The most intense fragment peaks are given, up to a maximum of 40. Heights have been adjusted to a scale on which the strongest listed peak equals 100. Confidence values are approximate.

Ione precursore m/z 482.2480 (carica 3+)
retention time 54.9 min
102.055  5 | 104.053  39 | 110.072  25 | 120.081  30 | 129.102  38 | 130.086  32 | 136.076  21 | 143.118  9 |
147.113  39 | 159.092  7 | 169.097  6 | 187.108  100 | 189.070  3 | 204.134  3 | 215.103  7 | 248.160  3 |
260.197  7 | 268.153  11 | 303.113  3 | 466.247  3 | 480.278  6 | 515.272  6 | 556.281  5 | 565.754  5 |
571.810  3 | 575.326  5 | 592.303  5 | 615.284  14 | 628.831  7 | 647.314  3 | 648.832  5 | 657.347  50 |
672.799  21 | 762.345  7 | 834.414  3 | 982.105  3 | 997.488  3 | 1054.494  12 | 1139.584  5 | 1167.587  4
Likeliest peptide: MGNIYRTEYGLK
Est. probability: 99%
Elemental formula: C64H101N17O19S
Calculated monoisotopic mass: 1443.7180 Da
Share of listed intensity explained: 48%
Bonds covered: 7 of 11
Source protein: Large ribosomal subunit protein uL3m (MRPL3, P09001)
Location: 261-272
Species: Homo sapiens
Neutral mass: 1443.722 Da
Residues the ladder does not order: Y5-E8, Y9-G10
Peak labels: 147.11 y1, 260.20 y2, 480.28 y4, 515.27 y8^2, 571.81 y9^2, 628.83 y10^2, 657.35 y11^2, 189.07 b2, 303.11 b3, 129.10 y1-H2O, 130.09 y1-NH3, 592.30 y5-NH3, 648.83 y11-NH3^2, 102.06 Imm-E, 104.05 Imm-M, 136.08 Imm-Y

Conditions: Sample source (organism): Homo sapiens. The peptides come from proteins digested with trypsin. These are HCD spectra.